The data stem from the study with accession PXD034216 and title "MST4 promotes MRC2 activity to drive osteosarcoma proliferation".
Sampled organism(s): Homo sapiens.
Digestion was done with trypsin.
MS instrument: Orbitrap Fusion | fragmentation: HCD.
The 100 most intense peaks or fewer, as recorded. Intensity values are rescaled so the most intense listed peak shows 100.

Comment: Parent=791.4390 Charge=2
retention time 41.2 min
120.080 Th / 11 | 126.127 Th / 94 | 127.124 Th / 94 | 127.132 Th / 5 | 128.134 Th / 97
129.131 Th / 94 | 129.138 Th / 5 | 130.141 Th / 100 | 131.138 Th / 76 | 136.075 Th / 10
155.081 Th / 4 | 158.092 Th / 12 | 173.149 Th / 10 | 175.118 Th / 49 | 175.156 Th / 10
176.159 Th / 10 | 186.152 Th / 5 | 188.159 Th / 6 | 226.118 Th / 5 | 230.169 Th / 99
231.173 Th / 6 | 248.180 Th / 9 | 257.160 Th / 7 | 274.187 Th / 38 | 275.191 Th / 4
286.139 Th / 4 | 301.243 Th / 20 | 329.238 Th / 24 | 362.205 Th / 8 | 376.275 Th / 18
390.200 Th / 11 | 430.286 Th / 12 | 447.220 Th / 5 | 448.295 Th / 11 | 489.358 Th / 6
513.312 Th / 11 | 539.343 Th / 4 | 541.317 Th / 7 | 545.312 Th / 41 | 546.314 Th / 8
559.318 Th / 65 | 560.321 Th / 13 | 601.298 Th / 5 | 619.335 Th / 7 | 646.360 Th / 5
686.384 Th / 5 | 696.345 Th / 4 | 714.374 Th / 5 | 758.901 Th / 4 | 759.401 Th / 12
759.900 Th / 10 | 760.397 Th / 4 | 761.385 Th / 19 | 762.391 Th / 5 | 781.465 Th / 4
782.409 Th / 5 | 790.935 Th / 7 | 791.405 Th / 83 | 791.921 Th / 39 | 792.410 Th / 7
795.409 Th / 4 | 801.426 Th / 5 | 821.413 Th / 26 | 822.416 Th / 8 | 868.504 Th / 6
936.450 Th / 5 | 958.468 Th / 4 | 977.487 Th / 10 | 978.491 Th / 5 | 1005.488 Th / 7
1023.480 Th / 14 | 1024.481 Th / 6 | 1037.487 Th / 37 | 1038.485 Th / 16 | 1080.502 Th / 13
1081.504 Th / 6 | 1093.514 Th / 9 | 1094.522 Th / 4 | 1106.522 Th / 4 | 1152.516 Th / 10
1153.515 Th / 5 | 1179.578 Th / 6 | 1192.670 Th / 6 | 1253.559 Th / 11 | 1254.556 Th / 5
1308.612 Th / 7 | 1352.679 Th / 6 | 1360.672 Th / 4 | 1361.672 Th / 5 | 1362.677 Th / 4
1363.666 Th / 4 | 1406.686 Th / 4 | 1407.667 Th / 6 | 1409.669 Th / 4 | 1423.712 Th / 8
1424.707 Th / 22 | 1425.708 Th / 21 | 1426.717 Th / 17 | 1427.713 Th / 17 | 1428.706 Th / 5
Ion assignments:
126.127  reporter
127.124  reporter
127.132  reporter
128.134  reporter
129.131  reporter
129.138  reporter
130.141  reporter
131.138  reporter
136.075  imm(Y)
230.169  tag ion
231.173  tag ion isotope
362.205  a1+
376.275  y1+
390.200  b1+
447.220  b2+
489.358  y2+
559.318  y8-H2O++
601.298  b4+
686.384  a5+
714.374  b5+
781.465  y4+
868.504  y5+
1093.514  b8+
1094.522  b8+ isotope
1192.670  y9+
Candidate: [TMT6plex]-C[Carbamidomethyl]GPGLSYEIK[TMT6plex]
Confidence: 99%
Alternative assignments: -
Modifications: a TMT 6/10/11-plex tag on the N-terminus, carbamidomethylation on C1 and a TMT 6/10/11-plex tag on K10 | Precursor error: -0.2 ppm | Share of listed intensity explained: 49% | Protein's organism: Homo sapiens